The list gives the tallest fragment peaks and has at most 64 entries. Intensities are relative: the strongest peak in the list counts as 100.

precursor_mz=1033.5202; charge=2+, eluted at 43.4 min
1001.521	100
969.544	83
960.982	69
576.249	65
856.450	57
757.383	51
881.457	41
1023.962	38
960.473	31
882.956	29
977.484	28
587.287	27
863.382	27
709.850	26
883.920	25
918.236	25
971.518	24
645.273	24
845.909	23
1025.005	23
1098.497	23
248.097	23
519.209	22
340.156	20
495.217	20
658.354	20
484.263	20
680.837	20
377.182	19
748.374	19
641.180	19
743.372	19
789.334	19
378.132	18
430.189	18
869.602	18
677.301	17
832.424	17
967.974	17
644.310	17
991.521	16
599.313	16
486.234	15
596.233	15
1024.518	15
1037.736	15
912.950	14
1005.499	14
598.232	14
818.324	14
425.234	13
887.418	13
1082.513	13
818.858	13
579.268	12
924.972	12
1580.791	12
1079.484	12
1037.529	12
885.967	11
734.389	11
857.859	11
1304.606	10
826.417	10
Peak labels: prec-CH4SO++ (1001.52), b10 (969.54), b19++ 13C (960.98), y6 (576.25), b9 (856.45), b8 (757.38), b17++ (881.46), b19++ (960.47), b6 (587.29), y8 (863.38), y17-H2O++ (845.91), prec-NH3++ (1025.01), y7 (677.30), y19-H2O++ (967.97), b7 (644.31), b5 (486.23), prec-H2O++ (1024.52), b18++ (924.97), y15 (1580.79), y10-H2O (1079.48), y16++ (826.42)
Suggested sequence: IPM[Oxidation]GATGIVIPHWTGDVSAQ
Certainty: very strong
Alternative assignments: none close
Elemental formula: C92H144N24O28S | Theoretical neutral mass: 2065.0303 Da | Mass error: -2.1 ppm | Backbone bonds with an ion: 13 of 19 | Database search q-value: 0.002 | From protein: Major capsid protein (14, Q9B0A7) | Protein positions: 47-66 | Observed mass: 2065.026 Da | Peptide ends: one end was not made by the enzyme | Residues whose order the peaks leave open: I1-G4, P11-H12, G15-V17

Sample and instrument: The sample originates from Mycobacterium phage Bxb1. Recorded for this sample: material: purified phage particles; extract: SDS lysate, S-trap tryptic digest. Protein cleavage by trypsin. Which instrument? timsTOF Pro 2.